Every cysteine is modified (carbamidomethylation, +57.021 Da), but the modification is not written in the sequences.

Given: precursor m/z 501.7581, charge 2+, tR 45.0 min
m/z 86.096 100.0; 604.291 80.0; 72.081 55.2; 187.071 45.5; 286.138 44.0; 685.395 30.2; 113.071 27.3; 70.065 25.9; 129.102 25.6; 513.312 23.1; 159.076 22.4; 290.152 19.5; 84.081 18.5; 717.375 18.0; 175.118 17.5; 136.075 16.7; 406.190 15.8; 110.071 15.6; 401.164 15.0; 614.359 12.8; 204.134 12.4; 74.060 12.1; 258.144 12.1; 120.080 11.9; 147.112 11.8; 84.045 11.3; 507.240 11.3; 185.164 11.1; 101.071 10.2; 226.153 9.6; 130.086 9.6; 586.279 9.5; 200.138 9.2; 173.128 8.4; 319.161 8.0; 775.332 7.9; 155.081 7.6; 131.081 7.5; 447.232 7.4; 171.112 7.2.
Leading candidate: DAVIPTSDGK
Chance of being right: 0.99
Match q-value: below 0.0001
Assignments: 70.07 (imm(P)), 72.08 (imm(V)), 74.06 (imm(T)), 84.08 (imm(K-NH3)), 86.10 (imm(L/I)), 129.10 (y_1-H2O), 130.09 (y_1-NH3), 147.11 (y_1), 159.08 (a_2), 171.11 (internal-AV), 187.07 (b_2), 204.13 (y_2), 258.14 (a_3), 286.14 (b_3), 319.16 (y_3), 401.16 (internal-PTSD), 406.19 (y_4), 507.24 (y_5), 586.28 (y_6-H2O), 604.29 (y_6), 717.38 (y_7)

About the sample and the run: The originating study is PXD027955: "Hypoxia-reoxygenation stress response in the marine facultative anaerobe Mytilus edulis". In terms of species, the sample is from Mytilus edulis. Sample conditions: material: digestive gland mitochondria; extract: phosphoprotein enrichment; treatment: hypoxia-reoxygenation (10 min anoxia, 15 min reoxygenation). Cleaved with trypsin. The data come from Q Exactive.